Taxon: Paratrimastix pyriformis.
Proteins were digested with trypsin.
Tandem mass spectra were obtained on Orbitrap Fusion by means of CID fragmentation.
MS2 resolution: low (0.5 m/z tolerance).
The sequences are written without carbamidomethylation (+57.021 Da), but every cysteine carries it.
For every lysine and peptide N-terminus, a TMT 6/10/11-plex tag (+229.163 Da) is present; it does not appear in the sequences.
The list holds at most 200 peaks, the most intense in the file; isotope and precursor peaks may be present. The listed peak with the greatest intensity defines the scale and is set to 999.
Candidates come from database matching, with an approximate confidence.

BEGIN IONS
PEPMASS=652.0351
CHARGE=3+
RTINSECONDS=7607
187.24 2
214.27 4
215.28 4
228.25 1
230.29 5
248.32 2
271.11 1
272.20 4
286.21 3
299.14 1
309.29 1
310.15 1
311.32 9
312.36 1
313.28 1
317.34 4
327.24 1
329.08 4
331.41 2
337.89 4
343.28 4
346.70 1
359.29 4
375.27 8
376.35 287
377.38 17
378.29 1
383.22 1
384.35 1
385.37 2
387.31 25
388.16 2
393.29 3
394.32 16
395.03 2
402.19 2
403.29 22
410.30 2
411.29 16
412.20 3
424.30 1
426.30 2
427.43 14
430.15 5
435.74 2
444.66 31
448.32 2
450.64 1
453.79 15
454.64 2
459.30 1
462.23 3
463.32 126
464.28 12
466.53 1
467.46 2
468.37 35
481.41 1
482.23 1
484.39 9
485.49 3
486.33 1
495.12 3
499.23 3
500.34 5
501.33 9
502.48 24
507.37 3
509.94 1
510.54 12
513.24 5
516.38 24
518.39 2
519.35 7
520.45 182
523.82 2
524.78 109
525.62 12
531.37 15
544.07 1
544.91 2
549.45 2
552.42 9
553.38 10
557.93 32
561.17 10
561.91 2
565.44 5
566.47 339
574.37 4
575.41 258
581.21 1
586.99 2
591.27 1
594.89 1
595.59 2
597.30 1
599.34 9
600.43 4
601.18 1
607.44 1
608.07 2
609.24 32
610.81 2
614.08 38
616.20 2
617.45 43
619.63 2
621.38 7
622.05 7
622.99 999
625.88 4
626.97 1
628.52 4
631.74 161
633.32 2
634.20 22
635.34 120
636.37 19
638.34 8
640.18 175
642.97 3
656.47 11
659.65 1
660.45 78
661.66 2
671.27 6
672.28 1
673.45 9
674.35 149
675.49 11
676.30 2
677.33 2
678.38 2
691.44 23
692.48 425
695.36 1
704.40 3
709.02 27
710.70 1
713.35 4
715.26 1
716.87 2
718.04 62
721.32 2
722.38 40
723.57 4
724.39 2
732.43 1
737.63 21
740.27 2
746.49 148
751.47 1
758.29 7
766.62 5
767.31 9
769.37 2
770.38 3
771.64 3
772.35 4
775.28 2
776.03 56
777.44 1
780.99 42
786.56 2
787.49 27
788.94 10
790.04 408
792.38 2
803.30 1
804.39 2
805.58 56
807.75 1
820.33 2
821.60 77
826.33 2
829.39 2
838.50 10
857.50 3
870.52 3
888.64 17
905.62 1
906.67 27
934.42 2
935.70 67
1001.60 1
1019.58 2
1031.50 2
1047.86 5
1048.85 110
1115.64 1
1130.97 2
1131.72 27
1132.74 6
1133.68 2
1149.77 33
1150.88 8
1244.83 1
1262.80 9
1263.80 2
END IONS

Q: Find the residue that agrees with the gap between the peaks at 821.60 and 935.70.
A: With a residue mass of 114.04, asparagine (N) matches the gap of 114.10.

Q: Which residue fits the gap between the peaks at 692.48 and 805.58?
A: Peak-to-peak difference 113.10; matches leucine or isoleucine (L/I), residue mass 113.08.

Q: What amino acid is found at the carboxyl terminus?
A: Residue: lysine (K).

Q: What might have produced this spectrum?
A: YSEIVNLTLGDGSK (near certain)

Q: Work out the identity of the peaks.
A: y1 at 376.35, y1 iso1 at 377.38, y6(2+) at 403.29, y2 at 463.32, y2 iso1 at 464.28, y3-18 at 502.48, y3 at 520.45, b7(2+) at 524.78, b8-18(2+) at 566.47, b8(2+) at 575.41, b3 at 609.24, b9-18(2+) at 622.99, b9(2+) at 631.74, y4 at 635.34, y4 iso1 at 636.37, b10(2+) at 660.45, y5-18 at 674.35, y5-18 iso1 at 675.49, y5 at 692.48, b11-18(2+) at 709.02, b11(2+) at 718.04, b4 at 722.38, b4 iso1 at 723.57, b12-18(2+) at 737.63, b12(2+) at 746.49, b13-18(2+) at 780.99, y6-18 at 787.49, b13(2+) at 790.04, y6 at 805.58, b5 at 821.60, y7 at 906.67, b6 at 935.70, b7 at 1048.85, b8-18 at 1131.72, b8-18 iso1 at 1132.74, b8 at 1149.77, b8 iso1 at 1150.88

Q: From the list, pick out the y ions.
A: y1, y2, y3, y4, y5, y6 and y7.

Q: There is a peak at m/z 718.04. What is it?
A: The peak at m/z 718.04 is b11(2+): the first 11 residues (YSEIVNLTLGD), charge 2+.

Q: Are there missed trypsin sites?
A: No missed sites.